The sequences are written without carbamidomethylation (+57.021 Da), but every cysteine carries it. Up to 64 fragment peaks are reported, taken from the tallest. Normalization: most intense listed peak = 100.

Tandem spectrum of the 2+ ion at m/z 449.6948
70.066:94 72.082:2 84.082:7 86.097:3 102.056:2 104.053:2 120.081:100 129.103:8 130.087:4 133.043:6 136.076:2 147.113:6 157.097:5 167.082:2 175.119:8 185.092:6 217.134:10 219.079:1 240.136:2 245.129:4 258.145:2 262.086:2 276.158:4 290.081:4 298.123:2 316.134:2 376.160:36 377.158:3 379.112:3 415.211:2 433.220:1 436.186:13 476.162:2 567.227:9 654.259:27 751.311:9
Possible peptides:
* FPSMCEK: confident, 99%
Modifications: only the fixed ones | Formula: C38H59N9O12S2 | Calculated mass: 897.3725 Da | Precursor mass error: +2.9 ppm | Explained intensity: 94% | Backbone bonds with an ion: 6 of 6 | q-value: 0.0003 | Order taken from the database: none
Fragment ions:
ion	m/z
y1+	147.113
y2+	276.158
y3+	436.186
y4+	567.227
y5+	654.259
y6+	751.311
y6++	376.160
b2+	245.129
y1-H2O+	129.103
y1-NH3+	130.087
y2-H2O+	258.145
a2+	217.134
int PS-CO	157.097
int PS-H2O	167.082
int PS	185.092
int SM	219.079
int CE-CO	262.086
int CE	290.081
int PSM-H2O	298.123
int PSM	316.134
int SMC	379.112
int PSMC	476.162
immonium P	70.066
immonium K-NH3	84.082
immonium E	102.056
immonium M	104.053
immonium F	120.081
immonium C(cam)	133.043

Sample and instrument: Sample source (organism): Mus musculus. EVs isolated from conditioned media of GAN-KP cells; proteins analysed by LC-MS/MS on a Q Exactive and searched against SwissProt Mus musculus. Conditions of this sample: strain: GAN-KP gastric cancer cells; material: extracellular vesicles from conditioned medium. The digesting enzyme was trypsin. Spectra from Q Exactive.